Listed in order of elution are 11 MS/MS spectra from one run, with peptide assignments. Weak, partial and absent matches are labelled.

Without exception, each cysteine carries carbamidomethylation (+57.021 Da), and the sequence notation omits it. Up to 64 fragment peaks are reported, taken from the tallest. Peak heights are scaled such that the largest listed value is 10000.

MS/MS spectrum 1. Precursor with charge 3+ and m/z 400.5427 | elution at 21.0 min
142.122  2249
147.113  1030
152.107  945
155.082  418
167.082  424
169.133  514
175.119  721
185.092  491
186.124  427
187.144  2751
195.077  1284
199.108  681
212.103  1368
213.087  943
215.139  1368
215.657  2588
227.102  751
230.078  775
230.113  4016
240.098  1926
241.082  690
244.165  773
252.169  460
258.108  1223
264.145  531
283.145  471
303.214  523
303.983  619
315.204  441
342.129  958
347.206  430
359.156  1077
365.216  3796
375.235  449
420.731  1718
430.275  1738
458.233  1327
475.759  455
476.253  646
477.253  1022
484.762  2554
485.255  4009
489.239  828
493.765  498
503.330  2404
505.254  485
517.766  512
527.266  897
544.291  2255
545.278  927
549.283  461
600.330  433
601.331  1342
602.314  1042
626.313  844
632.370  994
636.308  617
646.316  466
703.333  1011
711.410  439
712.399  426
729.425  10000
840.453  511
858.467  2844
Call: AAHGPPAAPDAPK, 30%; GPGEKGKGGNGGGK, 10%
Peaks accounted for (first sequence):
| m/z | ion |
|---|---|
| 147.113 | y1 |
| 244.165 | y2 |
| 264.145 | y5++ |
| 315.204 | y3 |
| 527.266 | b12++ |
| 602.314 | b7 |

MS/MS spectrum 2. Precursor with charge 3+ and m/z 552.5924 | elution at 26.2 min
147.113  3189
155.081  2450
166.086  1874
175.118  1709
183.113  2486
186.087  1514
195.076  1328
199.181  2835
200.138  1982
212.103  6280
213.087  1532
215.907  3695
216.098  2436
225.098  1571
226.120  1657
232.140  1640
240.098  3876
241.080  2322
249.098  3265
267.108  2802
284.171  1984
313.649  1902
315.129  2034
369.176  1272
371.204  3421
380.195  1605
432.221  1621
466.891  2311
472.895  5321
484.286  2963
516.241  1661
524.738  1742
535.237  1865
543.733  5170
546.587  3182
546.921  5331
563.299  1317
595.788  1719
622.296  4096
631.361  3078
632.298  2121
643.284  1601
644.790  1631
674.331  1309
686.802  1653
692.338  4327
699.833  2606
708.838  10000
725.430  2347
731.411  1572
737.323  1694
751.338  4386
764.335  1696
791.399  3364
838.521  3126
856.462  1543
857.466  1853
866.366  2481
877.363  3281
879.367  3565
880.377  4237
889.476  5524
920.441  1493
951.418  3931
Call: none found

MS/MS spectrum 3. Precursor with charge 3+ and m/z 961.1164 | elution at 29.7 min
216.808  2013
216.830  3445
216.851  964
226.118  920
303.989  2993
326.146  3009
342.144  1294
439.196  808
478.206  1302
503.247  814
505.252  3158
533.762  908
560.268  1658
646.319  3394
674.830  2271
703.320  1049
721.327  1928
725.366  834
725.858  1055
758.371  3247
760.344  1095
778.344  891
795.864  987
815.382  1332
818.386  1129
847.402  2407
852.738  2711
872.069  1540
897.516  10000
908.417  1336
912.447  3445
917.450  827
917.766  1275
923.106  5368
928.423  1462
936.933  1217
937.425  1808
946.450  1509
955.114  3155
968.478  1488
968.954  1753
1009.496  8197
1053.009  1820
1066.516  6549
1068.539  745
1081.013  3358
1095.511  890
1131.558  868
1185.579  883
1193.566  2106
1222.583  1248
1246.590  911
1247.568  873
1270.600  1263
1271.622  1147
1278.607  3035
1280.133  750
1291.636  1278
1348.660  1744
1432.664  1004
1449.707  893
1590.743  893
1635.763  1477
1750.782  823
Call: none found

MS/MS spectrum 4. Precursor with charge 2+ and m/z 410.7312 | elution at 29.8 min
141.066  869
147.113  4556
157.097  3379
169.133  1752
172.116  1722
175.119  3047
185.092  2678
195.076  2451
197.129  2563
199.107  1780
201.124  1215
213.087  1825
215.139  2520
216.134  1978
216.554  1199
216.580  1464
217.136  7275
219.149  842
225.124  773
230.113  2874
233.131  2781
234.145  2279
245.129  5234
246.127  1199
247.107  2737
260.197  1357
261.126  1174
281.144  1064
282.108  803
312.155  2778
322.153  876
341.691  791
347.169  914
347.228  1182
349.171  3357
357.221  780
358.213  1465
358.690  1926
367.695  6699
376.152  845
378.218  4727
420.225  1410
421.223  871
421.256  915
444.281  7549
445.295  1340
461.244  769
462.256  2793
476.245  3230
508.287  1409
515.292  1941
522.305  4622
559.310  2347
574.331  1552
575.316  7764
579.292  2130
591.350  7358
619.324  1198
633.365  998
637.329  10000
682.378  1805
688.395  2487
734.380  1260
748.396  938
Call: TQPFISK, 55%
Peaks accounted for:
| m/z | ion |
|---|---|
| 147.113 | y1 |
| 213.087 | b2-NH3 |
| 216.134 | y2-H2O |
| 230.113 | b2 |
| 234.145 | y2 |
| 347.228 | y3 |
| 591.350 | y5 |

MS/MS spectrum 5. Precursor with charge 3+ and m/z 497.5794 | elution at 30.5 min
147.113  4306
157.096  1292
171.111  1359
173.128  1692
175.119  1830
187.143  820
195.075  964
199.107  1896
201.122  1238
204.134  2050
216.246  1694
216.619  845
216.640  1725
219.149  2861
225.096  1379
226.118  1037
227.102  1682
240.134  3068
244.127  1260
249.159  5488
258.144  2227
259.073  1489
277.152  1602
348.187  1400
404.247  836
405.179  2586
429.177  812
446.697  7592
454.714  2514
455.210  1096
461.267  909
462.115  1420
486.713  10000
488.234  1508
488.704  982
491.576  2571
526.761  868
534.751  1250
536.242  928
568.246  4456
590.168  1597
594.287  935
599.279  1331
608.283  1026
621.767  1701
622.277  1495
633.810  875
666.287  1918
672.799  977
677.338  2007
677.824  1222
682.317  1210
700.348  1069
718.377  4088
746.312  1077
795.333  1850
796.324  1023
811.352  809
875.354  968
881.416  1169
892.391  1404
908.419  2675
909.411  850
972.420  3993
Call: HSVDRELSSGFEK, 60%
Peaks accounted for:
| m/z | ion |
|---|---|
| 147.113 | y1 |
| 225.096 | b2 |
| 258.144 | y2-H2O |
| 491.576 | precursor-H2O+++ |
| 526.761 | y9++ |
| 534.751 | b10++ |
| 599.279 | b11-H2O++ |
| 608.283 | b11++ |
| 633.810 | y11++ |
| 672.799 | b12++ |
| 677.338 | y12++ |

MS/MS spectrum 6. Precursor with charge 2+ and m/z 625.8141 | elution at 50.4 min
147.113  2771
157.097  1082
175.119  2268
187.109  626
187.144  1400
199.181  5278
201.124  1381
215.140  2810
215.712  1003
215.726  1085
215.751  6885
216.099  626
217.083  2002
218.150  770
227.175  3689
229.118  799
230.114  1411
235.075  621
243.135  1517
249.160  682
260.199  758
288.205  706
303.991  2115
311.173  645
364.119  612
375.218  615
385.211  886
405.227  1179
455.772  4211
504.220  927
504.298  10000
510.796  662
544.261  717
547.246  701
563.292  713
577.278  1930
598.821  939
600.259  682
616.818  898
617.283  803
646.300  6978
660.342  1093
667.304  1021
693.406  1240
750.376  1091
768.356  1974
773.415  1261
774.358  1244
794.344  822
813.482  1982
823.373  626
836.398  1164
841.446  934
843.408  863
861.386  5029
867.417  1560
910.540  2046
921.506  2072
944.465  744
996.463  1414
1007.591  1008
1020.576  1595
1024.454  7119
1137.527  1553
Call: no confident match

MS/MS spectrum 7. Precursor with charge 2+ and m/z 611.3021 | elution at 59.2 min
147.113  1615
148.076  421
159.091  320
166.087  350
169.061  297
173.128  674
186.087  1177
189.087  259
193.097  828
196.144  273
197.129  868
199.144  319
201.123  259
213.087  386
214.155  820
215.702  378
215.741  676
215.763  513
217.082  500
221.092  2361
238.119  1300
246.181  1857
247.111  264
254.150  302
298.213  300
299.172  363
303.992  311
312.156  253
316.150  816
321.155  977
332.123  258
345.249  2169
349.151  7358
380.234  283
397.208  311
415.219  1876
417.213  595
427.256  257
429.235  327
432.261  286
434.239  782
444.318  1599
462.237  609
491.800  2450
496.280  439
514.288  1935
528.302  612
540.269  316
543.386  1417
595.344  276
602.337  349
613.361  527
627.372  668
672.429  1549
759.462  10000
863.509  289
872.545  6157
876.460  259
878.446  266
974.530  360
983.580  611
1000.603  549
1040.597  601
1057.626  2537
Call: unassigned
Part of the spectrum fits: YGQISEVVVVK, charge 2, m/z 610.85; its peaks: y1 147.113, b2 221.092, y2 246.181, y3 345.249, b3 349.151, y4 444.318, b4 462.237, y5 543.386, y6 672.429, y7 759.462, y8 872.545, y9 1000.603, y10 1057.626

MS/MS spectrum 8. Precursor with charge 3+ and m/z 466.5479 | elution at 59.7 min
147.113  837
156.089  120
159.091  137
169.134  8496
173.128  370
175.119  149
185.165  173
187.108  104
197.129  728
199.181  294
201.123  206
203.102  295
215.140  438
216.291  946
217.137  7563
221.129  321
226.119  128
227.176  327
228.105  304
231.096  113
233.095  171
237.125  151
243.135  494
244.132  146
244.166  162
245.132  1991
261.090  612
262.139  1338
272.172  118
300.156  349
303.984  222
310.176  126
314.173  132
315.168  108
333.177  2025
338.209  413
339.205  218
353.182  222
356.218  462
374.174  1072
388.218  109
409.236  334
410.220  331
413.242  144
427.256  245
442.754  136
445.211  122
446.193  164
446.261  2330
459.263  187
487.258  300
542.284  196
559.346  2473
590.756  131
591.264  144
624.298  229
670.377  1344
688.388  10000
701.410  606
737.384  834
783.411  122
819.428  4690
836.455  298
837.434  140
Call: unknown
Part of the spectrum fits: LMEILADK, charge 2, m/z 466.76; its peaks: y1 147.113, b2 245.132, y2 262.139, y3 333.177, b3 374.174, y4 446.261, b4 487.258, y5 559.346, y6 688.388, y7 819.428

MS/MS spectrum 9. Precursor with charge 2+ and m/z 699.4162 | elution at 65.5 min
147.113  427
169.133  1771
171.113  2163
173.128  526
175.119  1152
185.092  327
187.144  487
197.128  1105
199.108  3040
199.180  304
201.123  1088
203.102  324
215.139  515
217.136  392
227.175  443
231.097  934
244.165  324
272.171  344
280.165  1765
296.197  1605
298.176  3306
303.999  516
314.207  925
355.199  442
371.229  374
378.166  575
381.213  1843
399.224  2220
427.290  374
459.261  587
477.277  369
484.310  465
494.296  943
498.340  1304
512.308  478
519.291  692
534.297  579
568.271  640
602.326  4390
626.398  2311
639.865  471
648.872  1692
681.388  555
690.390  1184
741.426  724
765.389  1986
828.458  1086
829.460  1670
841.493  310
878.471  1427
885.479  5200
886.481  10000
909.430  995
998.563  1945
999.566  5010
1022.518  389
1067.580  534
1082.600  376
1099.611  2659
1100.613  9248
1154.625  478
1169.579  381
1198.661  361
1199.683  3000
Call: not identified
Part of the spectrum fits: TPVTLGSDQPLLR, charge 2, m/z 698.89; its peaks: y1 175.119, b2 199.108, b3 298.176, b4 399.224, y4 498.340, b5 512.308, y5 626.398, y6 741.426, y7 828.458, y8 885.479, y9 998.563, y10 1099.611

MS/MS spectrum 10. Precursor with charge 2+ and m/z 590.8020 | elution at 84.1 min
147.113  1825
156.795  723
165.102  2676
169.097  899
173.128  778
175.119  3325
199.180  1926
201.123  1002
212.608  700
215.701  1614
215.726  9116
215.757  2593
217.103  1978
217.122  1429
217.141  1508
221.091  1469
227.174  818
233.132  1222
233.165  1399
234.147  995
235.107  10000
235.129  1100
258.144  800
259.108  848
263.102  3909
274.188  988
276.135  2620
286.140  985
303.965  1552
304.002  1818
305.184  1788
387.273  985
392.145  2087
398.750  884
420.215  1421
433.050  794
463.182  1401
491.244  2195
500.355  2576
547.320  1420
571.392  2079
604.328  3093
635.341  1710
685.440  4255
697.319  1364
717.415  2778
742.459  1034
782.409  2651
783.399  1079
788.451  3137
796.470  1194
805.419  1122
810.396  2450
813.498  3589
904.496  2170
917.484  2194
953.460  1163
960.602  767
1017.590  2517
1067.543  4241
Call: no confident match

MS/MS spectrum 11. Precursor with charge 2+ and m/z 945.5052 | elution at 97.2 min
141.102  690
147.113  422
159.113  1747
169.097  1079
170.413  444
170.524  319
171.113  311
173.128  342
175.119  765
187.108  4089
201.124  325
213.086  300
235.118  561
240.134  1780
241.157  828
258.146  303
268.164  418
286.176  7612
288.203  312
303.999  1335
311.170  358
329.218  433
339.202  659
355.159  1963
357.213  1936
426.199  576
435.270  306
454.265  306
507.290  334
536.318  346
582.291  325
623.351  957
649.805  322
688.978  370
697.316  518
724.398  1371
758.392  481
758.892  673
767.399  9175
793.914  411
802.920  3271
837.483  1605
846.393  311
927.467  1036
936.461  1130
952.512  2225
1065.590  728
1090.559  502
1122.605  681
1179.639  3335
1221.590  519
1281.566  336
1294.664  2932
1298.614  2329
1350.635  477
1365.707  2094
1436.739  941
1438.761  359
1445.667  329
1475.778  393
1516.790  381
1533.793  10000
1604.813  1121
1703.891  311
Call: not identified

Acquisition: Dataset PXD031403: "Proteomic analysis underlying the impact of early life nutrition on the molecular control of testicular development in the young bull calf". organism=Bos taurus. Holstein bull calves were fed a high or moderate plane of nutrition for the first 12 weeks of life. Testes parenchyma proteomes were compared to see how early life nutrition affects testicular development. Testis tissue homogenized, digested with PreOmics iST kit; label-free DDA on Q Exactive HF-X with M-Class UPLC, C18 column, 85 min gradient. The protease used was trypsin. Fragmentation type: HCD.